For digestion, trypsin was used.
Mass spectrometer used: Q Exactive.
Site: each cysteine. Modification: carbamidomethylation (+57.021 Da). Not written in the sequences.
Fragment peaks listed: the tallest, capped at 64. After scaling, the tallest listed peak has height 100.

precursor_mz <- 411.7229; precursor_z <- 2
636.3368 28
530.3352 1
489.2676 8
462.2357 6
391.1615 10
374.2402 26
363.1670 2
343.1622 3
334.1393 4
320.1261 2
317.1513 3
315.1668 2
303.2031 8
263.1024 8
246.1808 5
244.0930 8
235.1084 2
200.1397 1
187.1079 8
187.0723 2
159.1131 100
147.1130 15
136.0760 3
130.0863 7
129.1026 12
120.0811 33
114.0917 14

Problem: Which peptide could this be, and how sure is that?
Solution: SVFDAGVK [98%]

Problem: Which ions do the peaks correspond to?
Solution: 120.0811 [Imm-F]; 129.1026 [y1-H2O]; 130.0863 [y1-NH3]; 147.1130 [y1]; 159.1131 [a2]; 187.0723 [internal DA]; 187.1079 [b2]; 235.1084 [internal FD-CO]; 244.0930 [internal DAG]; 246.1808 [y2]; 263.1024 [internal FD]; 303.2031 [y3]; 334.1393 [internal FDA]; 343.1622 [internal DAGV]; 374.2402 [y4]; 391.1615 [internal FDAG]; 489.2676 [y5]; 636.3368 [y6]

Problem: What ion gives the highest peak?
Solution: At m/z 159.1131 the ion is a2, which denotes the first 2 residues (SV), charge 1+, minus CO.

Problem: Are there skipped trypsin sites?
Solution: No site was missed.